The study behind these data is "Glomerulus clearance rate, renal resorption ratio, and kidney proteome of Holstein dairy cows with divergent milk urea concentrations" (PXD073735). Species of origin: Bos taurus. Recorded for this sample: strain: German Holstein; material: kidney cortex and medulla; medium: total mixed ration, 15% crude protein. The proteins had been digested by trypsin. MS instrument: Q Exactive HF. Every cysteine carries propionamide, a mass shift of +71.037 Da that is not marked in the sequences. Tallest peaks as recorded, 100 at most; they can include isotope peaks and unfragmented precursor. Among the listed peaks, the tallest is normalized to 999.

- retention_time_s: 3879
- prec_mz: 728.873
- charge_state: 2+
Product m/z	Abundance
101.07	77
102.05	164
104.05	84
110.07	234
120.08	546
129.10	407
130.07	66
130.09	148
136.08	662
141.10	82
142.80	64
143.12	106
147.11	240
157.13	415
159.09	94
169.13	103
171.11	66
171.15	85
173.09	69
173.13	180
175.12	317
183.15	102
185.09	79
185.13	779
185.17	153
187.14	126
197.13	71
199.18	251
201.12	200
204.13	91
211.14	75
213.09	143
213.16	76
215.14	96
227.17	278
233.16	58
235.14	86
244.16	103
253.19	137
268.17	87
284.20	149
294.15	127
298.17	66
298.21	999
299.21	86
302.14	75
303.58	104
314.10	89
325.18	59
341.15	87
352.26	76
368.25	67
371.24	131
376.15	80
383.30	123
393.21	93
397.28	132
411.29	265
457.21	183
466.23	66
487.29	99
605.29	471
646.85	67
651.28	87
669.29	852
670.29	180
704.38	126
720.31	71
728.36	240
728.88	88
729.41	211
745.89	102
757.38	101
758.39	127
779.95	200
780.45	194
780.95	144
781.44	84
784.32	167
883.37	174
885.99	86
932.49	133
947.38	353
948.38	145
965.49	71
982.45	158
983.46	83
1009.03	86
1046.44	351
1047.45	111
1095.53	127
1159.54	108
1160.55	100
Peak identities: Imm-M at 104.05 | y1-H2O at 129.10 | y1-NH3 at 130.09 | Imm-Y at 136.08 | y1 at 147.11 | a2 at 157.13 | internal-DP-CO at 185.09 | b2 at 185.13 | internal-LV-CO at 185.17 | internal-LL-CO at 199.18 | internal-DP at 213.09 | internal-LV at 213.16 | internal-LL at 227.17 | y2 at 294.15 | b3 at 298.21 | a4 at 383.30 | y3-CH4SO at 393.21 | b4 at 411.29 | y3 at 457.21 | y5-CH4SO at 605.29 | y5-H2O at 651.28 | y5 at 669.29 | y5 iso1 at 670.29 | y6 at 784.32 | y7 at 947.38 | y7 iso1 at 948.38 | y8-CH4SO at 982.45 | y8 at 1046.44 | y9-CH4SO at 1095.53 | y9 at 1159.54 | y9 iso1 at 1160.55
Possible identities:
* ALLLVYDPDYM(+15.99)K, probability 99%
Elemental formula: C68H105N13O20S
Calculated monoisotopic mass: 1455.7320 Da
Share of listed intensity explained: 54%
Observed mass: 1455.731 Da
Residues whose order the peaks leave open: A1-L2, P8-D9